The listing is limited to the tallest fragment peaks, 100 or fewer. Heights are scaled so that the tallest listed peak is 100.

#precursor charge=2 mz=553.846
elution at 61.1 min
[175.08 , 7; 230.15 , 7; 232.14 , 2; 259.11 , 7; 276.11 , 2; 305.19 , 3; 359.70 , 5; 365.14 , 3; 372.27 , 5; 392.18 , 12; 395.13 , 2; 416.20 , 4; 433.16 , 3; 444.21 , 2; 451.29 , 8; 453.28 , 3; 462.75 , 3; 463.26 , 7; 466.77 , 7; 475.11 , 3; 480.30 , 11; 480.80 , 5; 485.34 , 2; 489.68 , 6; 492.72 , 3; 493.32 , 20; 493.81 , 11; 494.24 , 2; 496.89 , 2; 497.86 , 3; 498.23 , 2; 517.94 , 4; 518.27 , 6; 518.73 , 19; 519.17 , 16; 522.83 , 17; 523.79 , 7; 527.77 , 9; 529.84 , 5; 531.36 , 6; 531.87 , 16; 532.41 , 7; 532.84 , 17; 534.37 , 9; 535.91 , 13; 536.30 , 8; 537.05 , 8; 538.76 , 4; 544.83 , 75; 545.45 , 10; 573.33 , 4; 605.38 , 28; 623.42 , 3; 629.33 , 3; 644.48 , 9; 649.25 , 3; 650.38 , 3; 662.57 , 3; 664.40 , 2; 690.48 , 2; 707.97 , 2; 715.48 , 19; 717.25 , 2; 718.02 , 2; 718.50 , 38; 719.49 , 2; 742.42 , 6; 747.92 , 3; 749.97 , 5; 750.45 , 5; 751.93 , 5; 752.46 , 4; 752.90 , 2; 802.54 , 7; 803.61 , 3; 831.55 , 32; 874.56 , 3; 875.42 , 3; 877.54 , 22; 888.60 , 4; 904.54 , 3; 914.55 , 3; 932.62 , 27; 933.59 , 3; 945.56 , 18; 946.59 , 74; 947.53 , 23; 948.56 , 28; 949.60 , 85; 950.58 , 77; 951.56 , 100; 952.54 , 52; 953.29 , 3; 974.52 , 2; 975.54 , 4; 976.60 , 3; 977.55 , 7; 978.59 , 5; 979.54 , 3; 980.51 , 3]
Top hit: (+304.21)-SAAALLTR (confidence 99%)
Monoisotopic mass: 1105.6780 Da | Matched intensity: 24% | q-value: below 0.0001
Ions assigned:
175.08 → y(1)
276.11 → y(2)
372.27 → y(3)-NH3
392.18 → b(1)
463.26 → b(2)
485.34 → y(4)-NH3
534.37 → b(3)
544.83 → prec-H2O^2+
573.33 → y(5)
605.38 → b(4)
644.48 → y(6)
715.48 → y(7)
718.50 → b(5)
719.49 → b(5) M+1
831.55 → b(6)
914.55 → b(7)-H2O
932.62 → b(7)
933.59 → b(7) M+1

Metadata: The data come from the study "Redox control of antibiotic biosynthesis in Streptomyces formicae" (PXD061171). Derived from Streptomyces formicae. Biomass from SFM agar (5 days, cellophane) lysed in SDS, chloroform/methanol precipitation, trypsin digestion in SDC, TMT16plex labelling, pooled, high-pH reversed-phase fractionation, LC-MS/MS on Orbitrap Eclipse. Sample details: material: whole-cell biomass; medium: SFM agar; time: 5 days growth. Digestion protease: trypsin. Precursors were fragmented using CID; instrument: Orbitrap Eclipse. Low-resolution MS/MS; allow 0.5 m/z on fragment masses.